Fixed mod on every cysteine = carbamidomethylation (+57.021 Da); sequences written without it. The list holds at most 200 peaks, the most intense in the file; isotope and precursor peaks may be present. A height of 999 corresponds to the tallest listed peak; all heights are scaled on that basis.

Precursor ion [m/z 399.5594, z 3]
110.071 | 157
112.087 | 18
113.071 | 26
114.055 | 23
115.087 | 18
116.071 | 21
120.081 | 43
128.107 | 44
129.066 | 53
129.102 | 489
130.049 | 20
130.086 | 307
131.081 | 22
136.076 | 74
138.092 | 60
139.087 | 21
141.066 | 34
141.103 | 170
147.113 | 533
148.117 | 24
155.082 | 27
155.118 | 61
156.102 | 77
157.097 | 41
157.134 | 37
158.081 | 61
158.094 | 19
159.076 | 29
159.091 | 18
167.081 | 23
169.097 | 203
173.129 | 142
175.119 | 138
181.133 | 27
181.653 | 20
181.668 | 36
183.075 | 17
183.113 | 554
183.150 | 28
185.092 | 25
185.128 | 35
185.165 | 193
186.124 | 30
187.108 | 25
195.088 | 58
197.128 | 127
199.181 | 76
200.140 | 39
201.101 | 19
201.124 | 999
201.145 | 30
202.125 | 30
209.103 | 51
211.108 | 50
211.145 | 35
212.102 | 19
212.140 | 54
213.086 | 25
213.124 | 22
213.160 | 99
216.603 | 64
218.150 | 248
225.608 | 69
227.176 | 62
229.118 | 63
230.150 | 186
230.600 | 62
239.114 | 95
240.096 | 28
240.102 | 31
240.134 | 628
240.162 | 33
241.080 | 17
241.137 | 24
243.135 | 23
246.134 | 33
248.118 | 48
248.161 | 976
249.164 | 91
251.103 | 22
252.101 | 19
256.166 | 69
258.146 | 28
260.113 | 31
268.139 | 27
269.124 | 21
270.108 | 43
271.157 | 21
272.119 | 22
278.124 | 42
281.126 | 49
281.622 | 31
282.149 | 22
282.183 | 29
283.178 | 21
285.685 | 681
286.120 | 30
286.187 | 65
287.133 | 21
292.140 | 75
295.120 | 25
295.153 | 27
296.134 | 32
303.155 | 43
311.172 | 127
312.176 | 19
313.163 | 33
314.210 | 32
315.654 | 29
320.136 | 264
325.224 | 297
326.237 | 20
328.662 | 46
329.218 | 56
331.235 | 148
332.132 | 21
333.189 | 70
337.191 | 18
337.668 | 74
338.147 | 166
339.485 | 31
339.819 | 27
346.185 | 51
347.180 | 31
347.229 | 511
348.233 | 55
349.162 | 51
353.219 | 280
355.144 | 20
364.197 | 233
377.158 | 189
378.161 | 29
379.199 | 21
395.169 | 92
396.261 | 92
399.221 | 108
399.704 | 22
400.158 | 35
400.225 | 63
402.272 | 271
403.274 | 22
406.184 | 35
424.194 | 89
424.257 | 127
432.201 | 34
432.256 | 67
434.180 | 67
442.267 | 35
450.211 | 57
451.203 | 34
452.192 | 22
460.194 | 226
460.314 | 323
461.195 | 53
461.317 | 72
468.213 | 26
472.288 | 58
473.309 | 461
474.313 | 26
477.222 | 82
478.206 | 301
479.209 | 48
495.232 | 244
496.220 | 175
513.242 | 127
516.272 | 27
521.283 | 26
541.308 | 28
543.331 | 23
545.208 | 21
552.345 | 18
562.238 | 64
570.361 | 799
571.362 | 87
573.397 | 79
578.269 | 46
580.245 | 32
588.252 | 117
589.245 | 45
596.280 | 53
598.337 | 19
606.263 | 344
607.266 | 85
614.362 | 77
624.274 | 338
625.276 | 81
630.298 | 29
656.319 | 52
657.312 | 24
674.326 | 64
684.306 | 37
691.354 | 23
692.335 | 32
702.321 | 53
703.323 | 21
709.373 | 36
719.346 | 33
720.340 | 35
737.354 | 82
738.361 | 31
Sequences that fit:
  EAHGTQIIVTK (confident, 99%)
Mods: none | Calculated monoisotopic mass: 1195.6561 Da | Error: +0.2 ppm | From protein: UPF0336 protein Rv0635 (Rv0635, P9WFK1) | Taxon: Mycobacterium tuberculosis | Measured neutral mass: 1195.656 Da | Order not shown by the fragments: E1-H3
Peak identities:
110.071,imm H
116.071,y2-NH3++
129.102,y1-H2O
130.086,y1-NH3
147.113,y1
148.117,y1 isotope
183.075,b2-H2O
230.150,y2-H2O
248.161,y2
249.164,y2 isotope
269.124,internal-GTQ-H2O
278.124,internal-HGT-H2O
287.133,internal-GTQ
296.134,internal-HGT
314.210,internal-IVT
320.136,b3-H2O
329.218,y3-H2O
338.147,b3
347.229,y3
348.233,y3 isotope
377.158,b4-H2O
378.161,b4-H2O isotope
395.169,b4
424.194,internal-HGTQ
460.314,y4
461.317,y4 isotope
478.206,b5-H2O
479.209,b5-H2O isotope
496.220,b5
573.397,y5
596.280,a6
606.263,b6-H2O
607.266,b6-H2O isotope
624.274,b6
625.276,b6 isotope
719.346,b7-H2O
737.354,b7
738.361,b7 isotope
Probable co-eluting peptide: EVPAAIAK, 2+, precursor 399.74. Ions: y2 218.150, b2 229.118, y3 331.235, y4 402.272, y5 473.309, y6 570.361

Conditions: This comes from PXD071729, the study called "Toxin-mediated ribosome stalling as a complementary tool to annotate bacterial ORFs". Sampled organism(s): Mycobacterium tuberculosis H37Rv. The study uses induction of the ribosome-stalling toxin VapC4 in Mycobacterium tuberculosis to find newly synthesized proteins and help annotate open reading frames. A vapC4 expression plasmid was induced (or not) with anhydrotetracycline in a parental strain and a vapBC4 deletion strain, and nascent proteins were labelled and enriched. Digestion was done with trypsin. The peptides were measured on Orbitrap Eclipse.